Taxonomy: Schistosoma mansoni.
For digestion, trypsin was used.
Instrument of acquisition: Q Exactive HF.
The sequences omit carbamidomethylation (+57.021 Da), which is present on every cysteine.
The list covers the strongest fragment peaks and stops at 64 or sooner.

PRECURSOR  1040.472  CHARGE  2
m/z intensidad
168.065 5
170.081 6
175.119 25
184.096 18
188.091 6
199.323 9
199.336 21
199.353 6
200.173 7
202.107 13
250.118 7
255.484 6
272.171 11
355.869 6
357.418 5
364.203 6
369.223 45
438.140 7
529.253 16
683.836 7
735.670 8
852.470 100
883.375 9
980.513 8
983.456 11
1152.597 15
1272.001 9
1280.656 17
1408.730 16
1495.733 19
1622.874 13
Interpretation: NYCFTNAQNDPLLCPPR [99%]
Theoretical neutral mass: 2078.9302 Da
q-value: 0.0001
From protein: Guanine nucleotide-binding protein subunit gamma (G4VPE9)
Residues: 50-66
Organism: Schistosoma mansoni
Interpreted peaks:
175.119  y1
272.171  y2
369.223  y3
529.253  y4
852.470  y7
1280.656  y11
1495.733  y13
983.456  y16(2+)
438.140  b3
250.118  a2